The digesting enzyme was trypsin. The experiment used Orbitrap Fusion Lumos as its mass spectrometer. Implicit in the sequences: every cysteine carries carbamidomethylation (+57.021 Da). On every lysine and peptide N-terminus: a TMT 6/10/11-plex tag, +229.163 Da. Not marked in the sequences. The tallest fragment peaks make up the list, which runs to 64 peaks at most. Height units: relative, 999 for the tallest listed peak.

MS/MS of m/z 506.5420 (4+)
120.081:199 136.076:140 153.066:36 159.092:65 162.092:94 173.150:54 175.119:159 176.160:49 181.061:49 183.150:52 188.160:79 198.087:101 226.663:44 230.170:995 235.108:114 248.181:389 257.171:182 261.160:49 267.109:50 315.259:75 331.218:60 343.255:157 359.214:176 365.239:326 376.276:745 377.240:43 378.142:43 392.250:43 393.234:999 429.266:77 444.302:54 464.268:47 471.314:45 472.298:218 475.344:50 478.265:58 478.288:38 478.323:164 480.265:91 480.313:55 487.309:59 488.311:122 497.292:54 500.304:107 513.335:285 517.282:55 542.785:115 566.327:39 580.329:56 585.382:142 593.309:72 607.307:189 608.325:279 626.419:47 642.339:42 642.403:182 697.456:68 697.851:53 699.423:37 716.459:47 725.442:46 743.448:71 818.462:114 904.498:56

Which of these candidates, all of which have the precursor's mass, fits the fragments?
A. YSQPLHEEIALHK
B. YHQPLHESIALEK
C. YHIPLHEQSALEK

Option A.

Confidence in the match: firm, 99%
Peak labels: 136.076 [immonium Y], 230.170 [intact tag], 257.171 [y2^2], 267.109 [int HE], 365.239 [a1], 376.276 [y1], 393.234 [b1], 478.265 [b6^2], 480.265 [b2], 513.335 [y2], 542.785 [b7^2], 580.329 [a3], 607.307 [b8^2], 608.325 [b3], 626.419 [y3], 697.456 [y4], 818.462 [b5]